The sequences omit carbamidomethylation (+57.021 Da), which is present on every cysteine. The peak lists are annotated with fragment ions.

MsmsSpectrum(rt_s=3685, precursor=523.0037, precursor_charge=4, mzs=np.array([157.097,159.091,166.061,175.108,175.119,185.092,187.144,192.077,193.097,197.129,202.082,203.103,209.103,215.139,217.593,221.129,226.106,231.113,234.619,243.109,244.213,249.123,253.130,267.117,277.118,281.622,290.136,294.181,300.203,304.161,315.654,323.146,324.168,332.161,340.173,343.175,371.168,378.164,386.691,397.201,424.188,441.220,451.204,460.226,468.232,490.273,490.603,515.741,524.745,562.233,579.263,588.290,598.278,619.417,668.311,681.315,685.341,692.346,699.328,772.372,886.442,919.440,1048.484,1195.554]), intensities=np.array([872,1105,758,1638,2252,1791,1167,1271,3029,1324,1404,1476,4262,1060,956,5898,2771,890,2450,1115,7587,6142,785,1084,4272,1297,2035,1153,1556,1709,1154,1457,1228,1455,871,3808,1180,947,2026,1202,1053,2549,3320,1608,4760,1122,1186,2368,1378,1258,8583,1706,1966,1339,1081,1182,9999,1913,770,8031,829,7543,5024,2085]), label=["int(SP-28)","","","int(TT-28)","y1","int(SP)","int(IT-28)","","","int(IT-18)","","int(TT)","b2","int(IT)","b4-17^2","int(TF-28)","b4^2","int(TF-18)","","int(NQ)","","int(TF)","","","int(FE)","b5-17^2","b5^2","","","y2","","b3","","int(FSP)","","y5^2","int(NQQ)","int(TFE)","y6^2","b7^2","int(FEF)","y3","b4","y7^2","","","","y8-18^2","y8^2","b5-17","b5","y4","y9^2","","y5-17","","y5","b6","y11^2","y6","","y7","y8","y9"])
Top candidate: AHNQQITTFEFSPFHER (99%)
Elemental formula: C94H133N27O28 | Calculated monoisotopic mass: 2087.9813 Da | Error: +2.1 ppm | Intensity explained: 77% | Bonds covered: 15 of 16 | Organism: Entamoeba histolytica | Observed mass: 2087.986 Da

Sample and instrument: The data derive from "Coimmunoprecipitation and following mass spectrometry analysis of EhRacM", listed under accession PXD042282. Species of origin: Entamoeba histolytica HM-1:IMSS. Sample details: strain: HM-1:IMSS; material: trophozoites; genotype: empty vector (pEhEx-HA mock); treatment: DSP crosslinking; medium: BIS medium; extract: anti-HA co-immunoprecipitation eluate. Digestion was done with trypsin. For these measurements the instrument was Orbitrap Fusion Lumos.